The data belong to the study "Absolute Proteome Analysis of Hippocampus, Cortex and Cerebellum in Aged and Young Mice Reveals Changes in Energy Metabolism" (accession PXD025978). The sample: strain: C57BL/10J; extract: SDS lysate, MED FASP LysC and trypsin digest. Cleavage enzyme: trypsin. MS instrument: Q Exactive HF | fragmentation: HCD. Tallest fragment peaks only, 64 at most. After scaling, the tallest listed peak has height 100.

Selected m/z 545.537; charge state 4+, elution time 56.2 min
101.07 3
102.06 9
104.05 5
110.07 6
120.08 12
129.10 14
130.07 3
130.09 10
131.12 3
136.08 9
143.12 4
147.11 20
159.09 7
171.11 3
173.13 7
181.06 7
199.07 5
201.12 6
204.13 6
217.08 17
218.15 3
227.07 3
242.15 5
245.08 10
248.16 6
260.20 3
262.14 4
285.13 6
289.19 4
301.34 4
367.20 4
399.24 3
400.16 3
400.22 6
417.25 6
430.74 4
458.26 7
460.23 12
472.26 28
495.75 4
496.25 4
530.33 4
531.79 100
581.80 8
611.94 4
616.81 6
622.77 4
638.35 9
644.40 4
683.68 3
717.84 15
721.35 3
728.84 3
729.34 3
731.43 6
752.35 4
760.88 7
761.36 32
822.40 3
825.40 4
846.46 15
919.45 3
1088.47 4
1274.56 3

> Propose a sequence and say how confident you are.
IQELEHQRGALMNEIQAAK, secure

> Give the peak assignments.
101.07 → imm(Q)
102.06 → imm(E)
104.05 → imm(M)
110.07 → imm(H)
129.10 → y1-H2O
130.09 → y1-NH3
147.11 → y1
201.12 → y2-NH3
218.15 → y2
242.15 → b2
289.19 → y3
399.24 → y4-H2O
400.22 → y4-NH3
417.25 → y4
530.33 → y5
581.80 → b10 2+
638.35 → b11 2+
760.88 → b13 2+
825.40 → b14 2+

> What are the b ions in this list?
b2, b10, b11, b13 and b14.

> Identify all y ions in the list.
y1, y2, y3, y4 and y5.